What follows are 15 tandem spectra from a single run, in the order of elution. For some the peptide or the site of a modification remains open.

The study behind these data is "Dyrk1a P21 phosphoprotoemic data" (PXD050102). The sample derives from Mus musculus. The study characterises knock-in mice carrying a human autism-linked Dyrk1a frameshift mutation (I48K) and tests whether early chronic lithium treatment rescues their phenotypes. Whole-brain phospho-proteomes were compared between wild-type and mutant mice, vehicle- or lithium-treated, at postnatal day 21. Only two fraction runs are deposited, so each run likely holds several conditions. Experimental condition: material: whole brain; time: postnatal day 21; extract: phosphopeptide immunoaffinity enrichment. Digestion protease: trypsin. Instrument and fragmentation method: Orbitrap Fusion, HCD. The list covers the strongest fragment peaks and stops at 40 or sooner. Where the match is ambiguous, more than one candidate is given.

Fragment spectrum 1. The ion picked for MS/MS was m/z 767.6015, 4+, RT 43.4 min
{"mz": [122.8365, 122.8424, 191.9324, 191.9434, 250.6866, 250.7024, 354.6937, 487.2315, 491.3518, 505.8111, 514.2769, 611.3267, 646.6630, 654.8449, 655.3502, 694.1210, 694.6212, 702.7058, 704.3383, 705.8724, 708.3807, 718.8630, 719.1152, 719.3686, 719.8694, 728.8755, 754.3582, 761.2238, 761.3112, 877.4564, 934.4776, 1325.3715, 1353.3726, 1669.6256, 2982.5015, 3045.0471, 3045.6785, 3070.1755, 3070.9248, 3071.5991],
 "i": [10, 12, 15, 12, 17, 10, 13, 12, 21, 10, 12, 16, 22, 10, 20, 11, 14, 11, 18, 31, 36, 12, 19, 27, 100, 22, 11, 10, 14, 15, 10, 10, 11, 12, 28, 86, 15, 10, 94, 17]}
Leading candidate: [+304.2071]-RDS[+79.9663]TEAPK[+304.2071]PES[+79.9663]S[+79.9663]PEPPPGQGR
ID confidence: 0.25
Also possible: [+304.2071]-RDST[+79.9663]EAPK[+304.2071]PES[+79.9663]S[+79.9663]PEPPPGQGR, 0.20; [+304.2071]-RDS[+79.9663]T[+79.9663]EAPK[+304.2071]PESS[+79.9663]PEPPPGQGR, 0.10; other, 0.45
Fragment assignments (first sequence):
y5: 514.2769
y6: 611.3267
y7: 708.3807
y7(2+): 354.6937
y9: 934.4776

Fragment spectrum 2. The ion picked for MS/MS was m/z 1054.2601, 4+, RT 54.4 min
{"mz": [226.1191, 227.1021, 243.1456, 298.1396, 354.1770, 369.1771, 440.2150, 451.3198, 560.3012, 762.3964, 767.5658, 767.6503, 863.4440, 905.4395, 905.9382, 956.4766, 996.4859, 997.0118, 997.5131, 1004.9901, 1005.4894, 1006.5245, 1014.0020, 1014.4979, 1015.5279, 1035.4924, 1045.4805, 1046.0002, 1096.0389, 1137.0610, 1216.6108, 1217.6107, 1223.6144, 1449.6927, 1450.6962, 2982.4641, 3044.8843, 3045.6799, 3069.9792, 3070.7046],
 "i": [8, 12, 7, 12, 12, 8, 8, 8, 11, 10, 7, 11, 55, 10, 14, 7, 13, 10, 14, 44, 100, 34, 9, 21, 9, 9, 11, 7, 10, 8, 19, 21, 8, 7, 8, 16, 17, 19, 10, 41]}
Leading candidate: [+304.2071]-AQEETPQQPEAAAAVTTPVT[+79.9663]PAGHSHPETN[+0.9840]SNEK[+304.2071]
ID confidence: 0.40
Also possible: [+304.2071]-AQEETPQQPEAAAAVTTPVT[+79.9663]PAGHSHPETNSN[+0.9840]EK[+304.2071], 0.20; other, 0.40
Fragment assignments (first sequence):
y1: 451.3198
y6: 997.5131
y8: 1223.6144
y14(2+): 905.4395
y16(2+): 1045.4805
b4: 762.3964
b5: 863.4440
b8: 1216.6108
y16-H3PO4(2+): 996.4859
PAG internal: 226.1191
PEA internal: 298.1396
PQQ internal: 354.1770
PEAA internal: 369.1771
PEAAA internal: 440.2150
y14(2+)+i: 905.9382
b8+i: 1217.6107

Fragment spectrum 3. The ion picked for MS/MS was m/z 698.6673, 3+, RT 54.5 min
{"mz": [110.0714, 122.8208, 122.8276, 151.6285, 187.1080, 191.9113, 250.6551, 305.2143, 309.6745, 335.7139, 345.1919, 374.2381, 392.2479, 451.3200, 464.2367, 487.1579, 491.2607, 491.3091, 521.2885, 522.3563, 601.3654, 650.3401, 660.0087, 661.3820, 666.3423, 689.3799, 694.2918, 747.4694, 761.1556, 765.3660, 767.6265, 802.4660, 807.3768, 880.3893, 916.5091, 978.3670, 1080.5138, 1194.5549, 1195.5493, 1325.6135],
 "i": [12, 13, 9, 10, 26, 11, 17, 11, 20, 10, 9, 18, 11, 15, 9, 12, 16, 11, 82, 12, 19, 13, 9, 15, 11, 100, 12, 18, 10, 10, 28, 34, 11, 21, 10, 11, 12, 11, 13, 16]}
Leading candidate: [+304.2071]-SEPALNSLDDTRHS[+79.9663]PA
ID confidence: 0.90
Also possible: [+304.2071]-SEPALNSLDDT[+79.9663]RHSPA, 0.05
Modified residues: a TMTpro tag on the N-terminus and phosphorylation on S14 | Calculated monoisotopic mass: 2092.9751 Da | Intensity explained: 55% | Bond coverage: 7 of 15 | Source protein: Sodium/hydrogen exchanger 6 (Slc9a6, A1L3P4) | Specificity: one end was not made by the enzyme | Order not shown by the fragments: P3-A4, S7-L8, D9-S14, P15-A16
Fragment assignments (first sequence):
y2: 187.1080
y8: 978.3670
b1: 392.2479
b2: 521.2885
b4: 689.3799
b5: 802.4660
b6: 916.5091
y6-H3PO4: 650.3401
y7-H3PO4: 765.3660
y8-H3PO4: 880.3893
y10-H3PO4: 1080.5138
y11-H3PO4: 1194.5549
a4: 661.3820
Imm-H: 110.0714
whole tag: 305.2143
y11-H3PO4+i: 1195.5493

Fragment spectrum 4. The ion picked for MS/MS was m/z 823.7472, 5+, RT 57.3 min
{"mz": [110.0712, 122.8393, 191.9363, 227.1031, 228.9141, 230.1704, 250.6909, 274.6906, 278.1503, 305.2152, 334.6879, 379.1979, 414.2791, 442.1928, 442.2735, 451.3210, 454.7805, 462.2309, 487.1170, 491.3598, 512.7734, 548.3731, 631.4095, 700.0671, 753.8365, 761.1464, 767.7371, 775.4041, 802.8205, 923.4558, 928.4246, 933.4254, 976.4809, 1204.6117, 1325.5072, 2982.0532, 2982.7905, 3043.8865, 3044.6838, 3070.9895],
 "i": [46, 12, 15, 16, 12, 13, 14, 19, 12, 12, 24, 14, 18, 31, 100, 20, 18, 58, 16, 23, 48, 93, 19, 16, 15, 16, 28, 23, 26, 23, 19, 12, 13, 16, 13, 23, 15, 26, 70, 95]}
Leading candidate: [+304.2071]-HPEEGS[+79.9663]PMS[+79.9663]DGNPEHPSGQSHGPPT[+79.9663]PPTT[+79.9663]PK[+304.2071]
ID confidence: 0.75
Also possible: [+304.2071]-HPEEGS[+79.9663]PMS[+79.9663]DGNPEHPSGQS[+79.9663]HGPPTPPTT[+79.9663]PK[+304.2071], 0.05; other, 0.20
Fragment assignments (first sequence):
y1: 451.3210
y2: 548.3731
y2(2+): 274.6906
y6(2+): 512.7734
y14(2+): 933.4254
b1: 442.2735
b3(2+): 334.6879
y3-H3PO4: 631.4095
y16-H3PO4(2+): 976.4809
b6-H3PO4: 923.4558
b6-H3PO4(2+): 462.2309
b12-H3PO4(2+): 802.8205
a1: 414.2791
PE internal: 227.1031
Imm-H: 110.0712
whole tag: 305.2152

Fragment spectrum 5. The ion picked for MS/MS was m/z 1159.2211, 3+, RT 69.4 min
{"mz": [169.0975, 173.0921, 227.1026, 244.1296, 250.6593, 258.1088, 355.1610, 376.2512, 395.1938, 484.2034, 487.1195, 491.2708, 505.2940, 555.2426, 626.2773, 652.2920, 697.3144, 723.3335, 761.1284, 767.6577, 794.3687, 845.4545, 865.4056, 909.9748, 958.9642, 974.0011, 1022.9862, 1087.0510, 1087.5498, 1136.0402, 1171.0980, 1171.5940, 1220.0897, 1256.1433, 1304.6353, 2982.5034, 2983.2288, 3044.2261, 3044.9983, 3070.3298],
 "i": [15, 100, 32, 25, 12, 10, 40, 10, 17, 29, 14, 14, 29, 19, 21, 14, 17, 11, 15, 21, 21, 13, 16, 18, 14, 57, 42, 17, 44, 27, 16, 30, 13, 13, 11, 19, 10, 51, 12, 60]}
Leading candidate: [+304.2071]-AEPEK[+304.2071]S[+79.9663]EGAAEEQPEPAPAPEQEAAAPG
ID confidence: 0.90
Modified residues: a TMTpro tag on the N-terminus, a TMTpro tag on K5 and phosphorylation on S6 | Calculated monoisotopic mass: 3474.6325 Da | Intensity explained: 67% | Bond coverage: 8 of 27 | Source protein: Brain acid soluble protein 1 (Basp1, Q91XV3) | Specificity: one end was not made by the enzyme | Order not shown by the fragments: P3-E12, P14-E15, P16-A17, P18-A25, P27-G28
Fragment assignments:
y2: 173.0921
y3: 244.1296
b1: 376.2512
b2: 505.2940
b12(2+): 958.9642
b13(2+): 1022.9862
b15(2+): 1136.0402
b17(2+): 1220.0897
y7-NH3: 626.2773
b11-H3PO4(2+): 845.4545
b12-H3PO4(2+): 909.9748
b13-H3PO4(2+): 974.0011
b15-H3PO4(2+): 1087.0510
b17-H3PO4(2+): 1171.0980
PA internal: 169.0975
EP internal: 227.1026
EQ internal: 258.1088
EQP internal: 355.1610
PEPA internal: 395.1938
EEQP internal: 484.2034
PEQEA internal: 555.2426
PAPEQE internal: 652.2920
b15-H3PO4(2+)+i: 1087.5498
b17-H3PO4(2+)+i: 1171.5940

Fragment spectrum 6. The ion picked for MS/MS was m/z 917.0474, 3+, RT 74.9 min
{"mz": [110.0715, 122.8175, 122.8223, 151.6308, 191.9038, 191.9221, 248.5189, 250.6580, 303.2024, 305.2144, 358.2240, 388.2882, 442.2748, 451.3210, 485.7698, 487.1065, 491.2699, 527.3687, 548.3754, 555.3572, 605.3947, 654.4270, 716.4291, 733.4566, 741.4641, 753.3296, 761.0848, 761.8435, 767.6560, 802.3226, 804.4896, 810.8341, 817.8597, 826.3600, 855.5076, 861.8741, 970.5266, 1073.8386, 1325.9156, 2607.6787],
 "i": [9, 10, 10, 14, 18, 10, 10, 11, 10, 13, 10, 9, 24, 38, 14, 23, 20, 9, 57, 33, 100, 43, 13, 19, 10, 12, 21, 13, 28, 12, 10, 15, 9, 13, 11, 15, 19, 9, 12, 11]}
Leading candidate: [+304.2071]-HIVSNDS[+79.9663]S[+79.9663]DS[+79.9663]DDEAQGPK[+304.2071]
ID confidence: 0.85
Also possible: other, 0.15
Modified residues: a TMTpro tag on the N-terminus, phosphorylation on S7, phosphorylation on S8, phosphorylation on S10 and a TMTpro tag on K18 | Calculated monoisotopic mass: 2748.1215 Da | Intensity explained: 58% | Bond coverage: 11 of 17 | Source protein: Cytosolic phospholipase A2 (Pla2g4a, P47713) | Order not shown by the fragments: S7-E13
Fragment assignments:
y1: 451.3210
y2: 548.3754
y3: 605.3947
y3(2+): 303.2024
y4: 733.4566
y5: 804.4896
b1: 442.2748
b2: 555.3572
b3: 654.4270
b4: 741.4641
b5: 855.5076
b6: 970.5266
b6(2+): 485.7698
y4-NH3: 716.4291
a2: 527.3687
Imm-H: 110.0715
whole tag: 305.2144

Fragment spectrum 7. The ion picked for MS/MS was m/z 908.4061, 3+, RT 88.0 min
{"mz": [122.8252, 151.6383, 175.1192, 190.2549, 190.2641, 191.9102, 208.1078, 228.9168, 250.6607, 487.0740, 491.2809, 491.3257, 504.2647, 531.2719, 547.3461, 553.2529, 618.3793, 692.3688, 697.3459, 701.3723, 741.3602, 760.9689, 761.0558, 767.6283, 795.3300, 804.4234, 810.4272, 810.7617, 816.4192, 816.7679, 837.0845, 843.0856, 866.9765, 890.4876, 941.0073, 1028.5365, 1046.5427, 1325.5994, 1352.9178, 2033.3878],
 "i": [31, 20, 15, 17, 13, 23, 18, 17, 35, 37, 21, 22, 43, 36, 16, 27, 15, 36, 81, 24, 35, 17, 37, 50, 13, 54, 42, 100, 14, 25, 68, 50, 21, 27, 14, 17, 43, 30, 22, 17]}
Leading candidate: [+304.2071]-ELAGNTSS[+79.9663]PPLS[+79.9663]PGRPS[+79.9663]PMQR
ID confidence: 0.65
Also possible: [+304.2071]-ELAGNTS[+79.9663]SPPLS[+79.9663]PGRPS[+79.9663]PMQR, 0.20; other, 0.15
Source protein: BCL11 transcription factor A (Bcl11a, Q9QYE3)
Fragment assignments (first sequence):
y1: 175.1192
y4: 531.2719
y6: 795.3300
y9(2+): 553.2529
b2: 547.3461
b3: 618.3793
b6: 890.4876
y6-H3PO4: 697.3459
y9-H3PO4(2+): 504.2647
y13-H3PO4(2+): 741.3602
b8-H3PO4: 1046.5427

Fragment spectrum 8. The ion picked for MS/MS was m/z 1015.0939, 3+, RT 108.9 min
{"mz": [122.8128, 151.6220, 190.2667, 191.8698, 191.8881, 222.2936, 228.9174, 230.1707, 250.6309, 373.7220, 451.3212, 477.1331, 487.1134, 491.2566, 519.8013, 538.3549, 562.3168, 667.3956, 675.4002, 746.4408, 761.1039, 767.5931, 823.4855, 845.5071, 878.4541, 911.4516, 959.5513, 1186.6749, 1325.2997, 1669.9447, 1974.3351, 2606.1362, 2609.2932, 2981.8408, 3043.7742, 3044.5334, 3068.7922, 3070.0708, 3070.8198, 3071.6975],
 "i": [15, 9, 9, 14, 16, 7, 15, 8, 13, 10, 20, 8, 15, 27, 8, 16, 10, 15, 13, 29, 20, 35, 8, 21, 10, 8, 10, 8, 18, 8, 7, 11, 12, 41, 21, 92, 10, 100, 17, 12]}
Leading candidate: [+304.2071]-EQLAVNQVNS[+79.9663]ESDS[+79.9663]DS[+79.9663]EESK[+304.2071]
ID confidence: 0.25
Also possible: [+304.2071]-EQLAVNQVNSES[+79.9663]DS[+79.9663]DS[+79.9663]EESK[+304.2071], 0.25; [+304.2071]-EQLAVNQVNS[+79.9663]ES[+79.9663]DSDS[+79.9663]EESK[+304.2071], 0.20; [+304.2071]-EQLAVNQVNS[+79.9663]ES[+79.9663]DS[+79.9663]DSEESK[+304.2071], 0.15
Source protein: Transcriptional regulator ATRX (Atrx, Q61687)
Fragment assignments (first sequence):
y1: 451.3212
y2: 538.3549
y3: 667.3956
b2: 562.3168
b3: 675.4002
b4: 746.4408
b5: 845.5071
b6: 959.5513
b8: 1186.6749

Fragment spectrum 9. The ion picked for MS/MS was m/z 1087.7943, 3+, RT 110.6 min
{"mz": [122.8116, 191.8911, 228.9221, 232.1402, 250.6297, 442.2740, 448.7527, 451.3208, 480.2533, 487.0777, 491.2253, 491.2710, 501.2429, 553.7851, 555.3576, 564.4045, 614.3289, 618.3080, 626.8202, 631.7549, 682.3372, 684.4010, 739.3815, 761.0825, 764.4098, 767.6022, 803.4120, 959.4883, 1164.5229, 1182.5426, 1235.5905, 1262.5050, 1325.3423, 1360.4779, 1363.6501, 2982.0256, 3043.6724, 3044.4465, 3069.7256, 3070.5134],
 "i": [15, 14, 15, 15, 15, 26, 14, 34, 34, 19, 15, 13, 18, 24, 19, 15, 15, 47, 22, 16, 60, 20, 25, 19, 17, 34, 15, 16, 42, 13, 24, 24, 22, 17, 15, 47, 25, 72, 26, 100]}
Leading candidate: [+304.2071]-HLEM[+15.9949]QFEQLQQAPAS[+79.9663]EDS[+79.9663]LS[+79.9663]AEGR
ID confidence: 0.80
Also possible: other, 0.20
Fragment assignments:
y2: 232.1402
b1: 442.2740
b2: 555.3576
b3: 684.4010
b5: 959.4883
b5(2+): 480.2533
b6(2+): 553.7851
b7: 1235.5905
b7(2+): 618.3080
b8: 1363.6501
b8(2+): 682.3372
y5-H3PO4: 501.2429
y6-H3PO4: 614.3289
y12-H3PO4: 1360.4779

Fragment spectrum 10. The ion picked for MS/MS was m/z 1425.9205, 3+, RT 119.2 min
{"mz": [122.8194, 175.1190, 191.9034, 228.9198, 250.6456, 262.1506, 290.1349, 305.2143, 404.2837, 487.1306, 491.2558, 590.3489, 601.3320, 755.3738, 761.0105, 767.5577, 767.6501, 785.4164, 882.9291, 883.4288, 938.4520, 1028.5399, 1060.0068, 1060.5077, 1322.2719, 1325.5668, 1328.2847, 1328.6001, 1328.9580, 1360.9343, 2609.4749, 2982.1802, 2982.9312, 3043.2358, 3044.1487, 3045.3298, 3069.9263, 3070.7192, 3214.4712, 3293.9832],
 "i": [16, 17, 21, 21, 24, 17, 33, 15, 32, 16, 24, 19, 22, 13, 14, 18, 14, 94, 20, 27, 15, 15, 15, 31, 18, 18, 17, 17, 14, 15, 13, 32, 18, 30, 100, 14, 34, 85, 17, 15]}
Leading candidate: [+304.2071]-VADS[+79.9663]S[+79.9663]SFDEDSSDALS[+79.9663]PEQPASHESQGSVPSPLESR
ID confidence: 0.25
Also possible: [+304.2071]-VADSS[+79.9663]S[+79.9663]FDEDSSDALS[+79.9663]PEQPASHESQGSVPSPLESR, 0.20; [+304.2071]-VADS[+79.9663]SS[+79.9663]FDEDSSDALS[+79.9663]PEQPASHESQGSVPSPLESR, 0.20; other, 0.35
Fragment assignments (first sequence):
y1: 175.1190
y2: 262.1506
y5: 601.3320
y7: 785.4164
y10: 1028.5399
y14(2+): 755.3738
y17(2+): 882.9291
y20(2+): 1060.0068
b1: 404.2837
b3: 590.3489
y18-NH3(2+): 938.4520
whole tag: 305.2143
y17(2+)+i: 883.4288
y20(2+)+i: 1060.5077

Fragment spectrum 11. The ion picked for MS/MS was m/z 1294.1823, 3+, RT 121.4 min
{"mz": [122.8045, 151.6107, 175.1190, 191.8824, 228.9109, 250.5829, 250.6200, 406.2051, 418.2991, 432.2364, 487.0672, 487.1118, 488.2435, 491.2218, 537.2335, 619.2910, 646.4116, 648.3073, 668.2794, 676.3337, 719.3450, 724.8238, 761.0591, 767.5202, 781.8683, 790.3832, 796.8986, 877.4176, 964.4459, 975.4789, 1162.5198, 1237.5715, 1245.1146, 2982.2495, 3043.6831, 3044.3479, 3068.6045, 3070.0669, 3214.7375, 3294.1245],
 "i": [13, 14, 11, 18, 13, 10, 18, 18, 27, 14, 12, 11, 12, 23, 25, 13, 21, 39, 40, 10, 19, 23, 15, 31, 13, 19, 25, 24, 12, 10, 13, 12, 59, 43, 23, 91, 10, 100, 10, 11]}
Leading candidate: [+304.2071]-RGS[+79.9663]DASDFDLLETQSAC[+57.0215]SDT[+79.9663]S[+79.9663]ESSAAGGQGSSR
ID confidence: 0.20
Also possible: [+304.2071]-RGS[+79.9663]DASDFDLLETQSAC[+57.0215]S[+79.9663]DTS[+79.9663]ESSAAGGQGSSR, 0.20; [+304.2071]-RGS[+79.9663]DASDFDLLETQS[+79.9663]AC[+57.0215]SDTS[+79.9663]ESSAAGGQGSSR, 0.15; [+304.2071]-RGSDAS[+79.9663]DFDLLETQSAC[+57.0215]SDT[+79.9663]S[+79.9663]ESSAAGGQGSSR, 0.15; other, 0.30
Fragment assignments (first sequence):
y1: 175.1190
y4: 406.2051
y7: 648.3073
y8: 719.3450
y9: 790.3832
y10: 877.4176
y11: 964.4459
b7(2+): 537.2335
b9(2+): 668.2794
b10(2+): 724.8238
y13-H3PO4: 1162.5198
b7-H3PO4: 975.4789
b7-H3PO4(2+): 488.2435
b9-H3PO4: 1237.5715
b9-H3PO4(2+): 619.2910
b12-H3PO4(2+): 796.8986

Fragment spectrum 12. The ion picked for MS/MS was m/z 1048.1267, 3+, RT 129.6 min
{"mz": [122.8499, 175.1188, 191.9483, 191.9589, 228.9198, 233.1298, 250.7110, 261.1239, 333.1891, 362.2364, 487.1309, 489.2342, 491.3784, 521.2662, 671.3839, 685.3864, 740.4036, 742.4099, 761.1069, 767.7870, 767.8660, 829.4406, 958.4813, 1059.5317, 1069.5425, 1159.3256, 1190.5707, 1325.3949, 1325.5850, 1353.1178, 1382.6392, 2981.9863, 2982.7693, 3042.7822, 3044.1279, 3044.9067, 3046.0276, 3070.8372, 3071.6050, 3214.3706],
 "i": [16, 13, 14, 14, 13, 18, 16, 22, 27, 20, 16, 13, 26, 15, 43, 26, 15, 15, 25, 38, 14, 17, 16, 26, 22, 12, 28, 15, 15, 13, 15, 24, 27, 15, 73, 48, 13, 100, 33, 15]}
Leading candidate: [+304.2071]-GPPEGSETMPYIDES[+79.9663]PTMS[+79.9663]PQLSAR with an M+1 precursor
ID confidence: 0.90
Also possible: [+304.2071]-GPPEGSETMPY[+79.9663]IDESPTMS[+79.9663]PQLSAR with an M+1 precursor, 0.10
Modified residues: a TMTpro tag on the N-terminus, phosphorylation on S15 and phosphorylation on S19 | Calculated monoisotopic mass: 3140.3445 Da | Intensity explained: 30% | Bond coverage: 10 of 24 | Source protein: Active breakpoint cluster region-related protein (Abr, Q5SSL4) | Order not shown by the fragments: P2-E4, P10-S19, P20-L22, S23-A24
Fragment assignments (first sequence):
y1: 175.1188
y3: 333.1891
y6: 671.3839
b1: 362.2364
b4: 685.3864
b5: 742.4099
b6: 829.4406
b7: 958.4813
b8: 1059.5317
b9: 1190.5707
y7-H3PO4: 740.4036
y10-H3PO4: 1069.5425
PYID internal: 489.2342

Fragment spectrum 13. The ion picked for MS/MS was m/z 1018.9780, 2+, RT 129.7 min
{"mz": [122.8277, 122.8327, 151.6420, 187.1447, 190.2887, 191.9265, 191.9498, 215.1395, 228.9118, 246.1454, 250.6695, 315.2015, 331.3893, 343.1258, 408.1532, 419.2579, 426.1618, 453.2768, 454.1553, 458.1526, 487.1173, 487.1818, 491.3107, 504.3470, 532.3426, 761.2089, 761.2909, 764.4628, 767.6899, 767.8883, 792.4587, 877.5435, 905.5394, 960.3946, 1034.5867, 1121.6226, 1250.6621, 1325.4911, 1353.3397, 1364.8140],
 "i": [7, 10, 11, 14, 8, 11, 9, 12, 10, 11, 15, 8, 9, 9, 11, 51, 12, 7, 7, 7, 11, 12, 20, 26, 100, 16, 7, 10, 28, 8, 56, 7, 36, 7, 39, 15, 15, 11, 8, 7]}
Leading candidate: [+304.2071]-NIPYIESEGS[+79.9663]DTTIN
ID confidence: 0.45
Also possible: [+304.2071]-NIPYIESEGSDT[+79.9663]TIN, 0.30; [+304.2071]-NIPYIESEGSDTT[+79.9663]IN, 0.25
Source protein: Small membrane A-kinase anchor protein (Q9CPS8)
Fragment assignments (first sequence):
y2: 246.1454
b1: 419.2579
b2: 532.3426
b4: 792.4587
b5: 905.5394
b6: 1034.5867
b7: 1121.6226
b8: 1250.6621
a2: 504.3470
a4: 764.4628
a5: 877.5435
TI-CO internal: 187.1447
TI internal: 215.1395

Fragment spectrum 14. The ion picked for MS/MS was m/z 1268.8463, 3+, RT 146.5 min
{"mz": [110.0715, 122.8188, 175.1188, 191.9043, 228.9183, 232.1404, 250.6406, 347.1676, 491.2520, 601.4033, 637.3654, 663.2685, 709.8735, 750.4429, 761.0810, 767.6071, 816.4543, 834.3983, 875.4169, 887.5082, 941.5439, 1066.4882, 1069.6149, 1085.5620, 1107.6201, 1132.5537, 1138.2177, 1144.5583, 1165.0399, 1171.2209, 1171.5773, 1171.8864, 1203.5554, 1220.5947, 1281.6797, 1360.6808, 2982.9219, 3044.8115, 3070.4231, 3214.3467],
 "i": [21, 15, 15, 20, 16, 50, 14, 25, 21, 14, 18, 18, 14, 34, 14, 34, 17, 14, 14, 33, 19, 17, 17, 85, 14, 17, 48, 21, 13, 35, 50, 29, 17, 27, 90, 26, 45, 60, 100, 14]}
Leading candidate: [+304.2071]-AFNLHS[+79.9663]LS[+79.9663]S[+79.9663]ES[+79.9663]EDDTEHPVPIIVSNDDGR
ID confidence: 0.30
Also possible: [+304.2071]-AFNLHS[+79.9663]LSS[+79.9663]ES[+79.9663]EDDT[+79.9663]EHPVPIIVSNDDGR, 0.20; [+304.2071]-AFNLHS[+79.9663]LS[+79.9663]S[+79.9663]ESEDDT[+79.9663]EHPVPIIVSNDDGR, 0.20; [+304.2071]-AFNLHS[+79.9663]LS[+79.9663]SES[+79.9663]EDDT[+79.9663]EHPVPIIVSNDDGR, 0.15; other, 0.15
Source protein: Serine/threonine-protein kinase LMTK2 (Lmtk2, Q3TYD6)
Fragment assignments (first sequence):
y1: 175.1188
y2: 232.1404
y3: 347.1676
y6: 663.2685
y8: 875.4169
y10: 1085.5620
y12: 1281.6797
y13(2+): 709.8735
b3: 637.3654
b4: 750.4429
b5: 887.5082
b7-H3PO4: 1069.6149
Imm-H: 110.0715

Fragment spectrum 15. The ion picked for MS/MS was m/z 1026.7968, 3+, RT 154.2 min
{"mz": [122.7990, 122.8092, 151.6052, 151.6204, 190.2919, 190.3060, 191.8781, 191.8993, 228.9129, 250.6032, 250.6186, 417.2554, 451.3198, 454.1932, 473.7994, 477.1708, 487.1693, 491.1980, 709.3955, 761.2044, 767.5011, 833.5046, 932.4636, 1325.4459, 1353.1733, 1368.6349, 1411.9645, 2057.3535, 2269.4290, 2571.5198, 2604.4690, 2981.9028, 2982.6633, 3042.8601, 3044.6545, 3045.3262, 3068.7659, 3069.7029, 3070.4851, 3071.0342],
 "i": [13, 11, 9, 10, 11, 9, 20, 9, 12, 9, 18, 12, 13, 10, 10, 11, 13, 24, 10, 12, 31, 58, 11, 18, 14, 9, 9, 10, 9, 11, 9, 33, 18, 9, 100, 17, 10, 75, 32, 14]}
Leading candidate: [+304.2071]-SDDGLS[+79.9663]AAS[+79.9663]S[+79.9663]PEPGTSELPGDLK[+304.2071]
ID confidence: 0.50
Also possible: other, 0.50
Fragment assignments:
y1: 451.3198
y5: 833.5046
y5(2+): 417.2554
y6(2+): 473.7994
y11(2+): 709.3955
b7-H3PO4: 932.4636